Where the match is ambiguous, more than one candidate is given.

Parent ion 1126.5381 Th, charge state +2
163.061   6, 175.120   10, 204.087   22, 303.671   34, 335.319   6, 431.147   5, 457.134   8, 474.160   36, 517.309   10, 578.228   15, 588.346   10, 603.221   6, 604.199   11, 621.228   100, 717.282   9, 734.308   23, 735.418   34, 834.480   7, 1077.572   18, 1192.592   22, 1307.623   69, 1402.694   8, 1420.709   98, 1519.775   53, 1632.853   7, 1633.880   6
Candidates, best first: {"(+42.01)-SDNNFLVIDDNEVFAGTLAR": "90%"}
Theoretical neutral mass: 2251.0757 Da
Precursor error: -6.2 ppm
Cleavages seen: 11 of 19
Observed mass: 2251.062 Da
Order not fixed by the main ion series: S1-F5, N11-E12, G16-A19
What each peak is: y1 = 175.120 | y5 = 517.309 | y6 = 588.346 | y7 = 735.418 | y8 = 834.480 | y10 = 1077.572 | y11 = 1192.592 | y12 = 1307.623 | y13 = 1420.709 | y14 = 1519.775 | y15 = 1632.853 | y13-H2O = 1402.694

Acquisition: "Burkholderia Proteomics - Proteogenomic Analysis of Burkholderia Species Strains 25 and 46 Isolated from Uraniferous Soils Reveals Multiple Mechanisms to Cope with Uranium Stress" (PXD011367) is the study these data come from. Source species: Burkholderia sp. H5.7(2011). Conditions of this sample: strain: SRS-46; genome: SAMN08567954; material: cells; treatment: uranyl nitrate; dose: 1000 µM uranium; time: 1 day; medium: 4 M medium with 0.04% yeast extract. Digested with trypsin. MS used: Q Exactive.